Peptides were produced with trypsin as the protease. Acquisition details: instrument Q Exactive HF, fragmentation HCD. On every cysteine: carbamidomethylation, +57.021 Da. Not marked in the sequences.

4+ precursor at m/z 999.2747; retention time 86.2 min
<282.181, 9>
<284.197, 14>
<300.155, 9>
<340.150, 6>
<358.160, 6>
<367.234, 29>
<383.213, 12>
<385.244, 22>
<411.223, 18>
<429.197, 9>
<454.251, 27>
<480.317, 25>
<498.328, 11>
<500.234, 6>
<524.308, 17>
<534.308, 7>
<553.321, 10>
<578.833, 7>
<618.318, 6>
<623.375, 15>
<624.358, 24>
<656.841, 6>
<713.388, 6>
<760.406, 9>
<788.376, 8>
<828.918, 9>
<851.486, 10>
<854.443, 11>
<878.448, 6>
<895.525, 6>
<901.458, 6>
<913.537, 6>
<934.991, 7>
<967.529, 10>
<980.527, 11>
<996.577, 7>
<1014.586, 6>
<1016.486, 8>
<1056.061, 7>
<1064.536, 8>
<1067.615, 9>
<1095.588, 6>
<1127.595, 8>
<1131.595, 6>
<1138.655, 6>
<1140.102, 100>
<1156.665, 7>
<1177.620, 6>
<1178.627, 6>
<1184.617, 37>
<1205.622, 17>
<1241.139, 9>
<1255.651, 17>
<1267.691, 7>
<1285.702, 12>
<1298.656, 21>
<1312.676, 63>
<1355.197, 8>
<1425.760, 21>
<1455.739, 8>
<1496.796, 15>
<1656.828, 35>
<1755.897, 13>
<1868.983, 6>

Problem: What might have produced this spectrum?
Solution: {"AVLTIGSTGLTAAEIDAMPALELVCALGAGFENIAVAHAR": "99%"}

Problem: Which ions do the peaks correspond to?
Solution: 383.21 y3 | 454.25 y4 | 553.32 y5 | 624.36 y6 | 851.49 y8 | 980.53 y9 | 1127.60 y10 | 1184.62 y11 | 1255.65 y12 | 1312.68 y13 | 656.84 y13++ | 1425.76 y14 | 713.39 y14++ | 1496.80 y15 | 1656.83 y16 | 828.92 y16++ | 1755.90 y17 | 878.45 y17++ | 1868.98 y18 | 934.99 y18++ | 1056.06 y20++ | 1140.10 y22++ | 760.41 y22+++ | 1205.62 y23++ | 1241.14 y24++ | 1298.66 y25++ | 1355.20 y26++ | 284.20 b3 | 385.24 b4 | 498.33 b5 | 913.54 b10 | 1014.59 b11 | 1156.67 b13 | 1285.70 b14 | 1131.60 y22-NH3++ | 367.23 b4-H2O | 480.32 b5-H2O | 895.53 b10-H2O | 996.58 b11-H2O | 1067.62 b12-H2O | 1138.66 b13-H2O | 1267.69 b14-H2O | 282.18 int PAL | 300.16 int IDA | 340.15 int EID-H2O | 358.16 int EID | 411.22 int PALE | 429.20 int AEID | 524.31 int PALEL | 623.38 int PALELV

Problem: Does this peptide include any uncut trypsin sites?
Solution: The peptide contains none.

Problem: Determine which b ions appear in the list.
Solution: b3, b4, b5, b10, b11, b13 and b14.

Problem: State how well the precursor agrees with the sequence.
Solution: The calculated m/z is 999.2749, so the error is -0.2 ppm.

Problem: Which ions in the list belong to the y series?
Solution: y3, y4, y5, y6, y8, y9, y10, y11, y12, y13, y14, y15, y16, y17, y18, y20, y22, y23, y24, y25 and y26.